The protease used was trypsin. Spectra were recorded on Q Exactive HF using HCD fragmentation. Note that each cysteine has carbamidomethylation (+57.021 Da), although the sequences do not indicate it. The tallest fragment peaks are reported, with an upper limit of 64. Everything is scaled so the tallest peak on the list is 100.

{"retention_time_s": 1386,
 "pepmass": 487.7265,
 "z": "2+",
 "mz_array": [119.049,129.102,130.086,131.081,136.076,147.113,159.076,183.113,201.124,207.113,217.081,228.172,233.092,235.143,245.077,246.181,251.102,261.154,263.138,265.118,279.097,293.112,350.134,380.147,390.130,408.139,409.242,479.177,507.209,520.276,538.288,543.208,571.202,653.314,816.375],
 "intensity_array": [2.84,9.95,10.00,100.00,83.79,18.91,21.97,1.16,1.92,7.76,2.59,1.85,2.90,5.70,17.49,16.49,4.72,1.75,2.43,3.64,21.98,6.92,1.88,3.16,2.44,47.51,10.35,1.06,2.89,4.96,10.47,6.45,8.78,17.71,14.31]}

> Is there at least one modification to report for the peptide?
Negative.

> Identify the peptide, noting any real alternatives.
{"SAYDEYVK": "secure, 99%"}

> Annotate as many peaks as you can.
ion	m/z
y1	147.113
y2	246.181
y3	409.242
y4	538.288
y5	653.314
y6	816.375
b2	159.076
y1-H2O	129.102
y1-NH3	130.086
y2-H2O	228.172
y4-H2O	520.276
a2	131.081
int DE-CO	217.081
int YV-CO	235.143
int DE	245.077
int YD-CO	251.102
int YV	263.138
int EY-CO	265.118
int YD	279.097
int EY	293.112
int AYD	350.134
int YDE-H2O	390.130
int YDE	408.139
int AYDE	479.177
int DEYV	507.209
int YDEY	571.202
Y immonium	136.076

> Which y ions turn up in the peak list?
y1, y2, y3, y4, y5 and y6.